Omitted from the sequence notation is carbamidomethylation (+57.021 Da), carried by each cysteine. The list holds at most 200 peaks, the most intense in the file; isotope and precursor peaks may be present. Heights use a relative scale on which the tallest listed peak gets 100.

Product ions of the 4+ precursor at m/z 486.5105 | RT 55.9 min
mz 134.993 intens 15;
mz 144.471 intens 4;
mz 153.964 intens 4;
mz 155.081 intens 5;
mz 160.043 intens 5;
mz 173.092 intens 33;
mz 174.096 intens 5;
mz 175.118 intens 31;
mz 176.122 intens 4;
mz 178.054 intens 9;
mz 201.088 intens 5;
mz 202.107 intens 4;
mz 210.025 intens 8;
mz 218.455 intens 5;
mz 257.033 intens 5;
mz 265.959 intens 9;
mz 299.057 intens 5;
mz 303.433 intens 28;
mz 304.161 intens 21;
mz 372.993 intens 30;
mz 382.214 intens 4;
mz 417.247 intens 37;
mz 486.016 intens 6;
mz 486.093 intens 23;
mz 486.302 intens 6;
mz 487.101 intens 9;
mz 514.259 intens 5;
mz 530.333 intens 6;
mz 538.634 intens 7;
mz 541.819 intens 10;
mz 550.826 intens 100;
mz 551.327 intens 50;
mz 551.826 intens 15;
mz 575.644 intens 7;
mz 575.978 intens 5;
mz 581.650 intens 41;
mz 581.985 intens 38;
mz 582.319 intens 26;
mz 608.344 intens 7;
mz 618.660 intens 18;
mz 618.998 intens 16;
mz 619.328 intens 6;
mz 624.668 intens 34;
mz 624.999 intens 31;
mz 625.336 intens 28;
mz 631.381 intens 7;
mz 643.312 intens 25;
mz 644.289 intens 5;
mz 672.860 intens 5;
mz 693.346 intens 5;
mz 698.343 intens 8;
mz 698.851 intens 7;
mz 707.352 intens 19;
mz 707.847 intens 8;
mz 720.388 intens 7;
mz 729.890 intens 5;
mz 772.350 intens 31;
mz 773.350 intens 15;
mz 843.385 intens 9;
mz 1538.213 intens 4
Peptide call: AEERLEDERLATIIER [0.99]
Formula: C81H139N25O30; Theoretical neutral mass: 1942.0120 Da; Mass error: +0.5 ppm; Share of listed intensity explained: 63%; Backbone bonds with an ion: 11 of 15; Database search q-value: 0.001; Taxon: Drosophila virilis; Precursor neutral mass: 1942.013 Da; Order not fixed by the main ion series: R4-L5, E8-A11
Peak identities: a2+ (173.092) | a2+ iso1 (174.096) | y1+ (175.118) | y1+ iso1 (176.122) | b2+ (201.088) | y2+ (304.161) | y3+ (417.247) | internal-RLED (514.259) | y4+ (530.333) | y13+++ (538.634) | y9-H2O++ (541.819) | y9++ (550.826) | y9++ iso1 (551.327) | y9++ iso2 (551.826) | y14+++ (581.650) | y14+++ iso1 (581.985) | y14+++ iso2 (582.319) | y10++ (608.344) | y15+++ (624.668) | y15+++ iso1 (624.999) | y15+++ iso2 (625.336) | y5+ (631.381) | y11++ (672.860) | b12-H2O++ (698.343) | b12++ (707.352) | y12-H2O++ (720.388) | b7+ (843.385)

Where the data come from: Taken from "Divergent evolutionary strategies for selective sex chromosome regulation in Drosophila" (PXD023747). organism=Drosophila virilis. Conditions of this sample: treatment: FLAG-only control pull-down; extract: anti-FLAG affinity purification, on-bead tryptic digest. The enzyme used for digestion was trypsin. The measurements used Q Exactive HF as the mass spectrometer and HCD for fragmentation.